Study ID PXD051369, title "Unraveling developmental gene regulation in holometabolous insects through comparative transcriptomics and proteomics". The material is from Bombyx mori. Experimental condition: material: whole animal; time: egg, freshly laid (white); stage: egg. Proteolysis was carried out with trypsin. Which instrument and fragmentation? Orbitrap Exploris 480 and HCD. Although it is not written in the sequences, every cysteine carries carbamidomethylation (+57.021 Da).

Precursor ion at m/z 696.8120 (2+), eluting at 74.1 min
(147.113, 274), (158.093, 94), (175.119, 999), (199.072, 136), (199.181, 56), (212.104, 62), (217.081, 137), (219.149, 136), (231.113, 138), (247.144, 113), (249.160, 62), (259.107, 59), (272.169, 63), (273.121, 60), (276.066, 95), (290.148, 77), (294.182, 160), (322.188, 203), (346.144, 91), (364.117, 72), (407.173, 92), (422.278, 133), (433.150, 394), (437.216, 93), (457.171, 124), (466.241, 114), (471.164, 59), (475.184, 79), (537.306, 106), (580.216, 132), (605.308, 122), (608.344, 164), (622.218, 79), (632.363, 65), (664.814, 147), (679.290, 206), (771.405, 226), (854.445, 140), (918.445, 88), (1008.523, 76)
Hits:
1) [-17.0265]-QFSEM[+15.9949]YADKFK	0.99
Molecular formula: C64H89N13O20S; Precursor error: +1.9 ppm; Matched intensity: 36%; Bond coverage: 9 of 10; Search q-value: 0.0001; Order not shown by the fragments: Q1-F2
Marked peaks: 147.11 [y(1)], 231.11 [a(2)], 259.11 [b(2)], 294.18 [y(2)], 346.14 [b(3)], 364.12 [int. SEM[+15.9949]], 422.28 [y(3)], 457.17 [b(4)-H2O], 475.18 [b(4)], 537.31 [y(4)], 608.34 [y(5)], 622.22 [b(5)], 664.81 [parent-CH4SO^2], 771.41 [y(6)], 854.45 [y(7)-CH4SO], 918.45 [y(7)]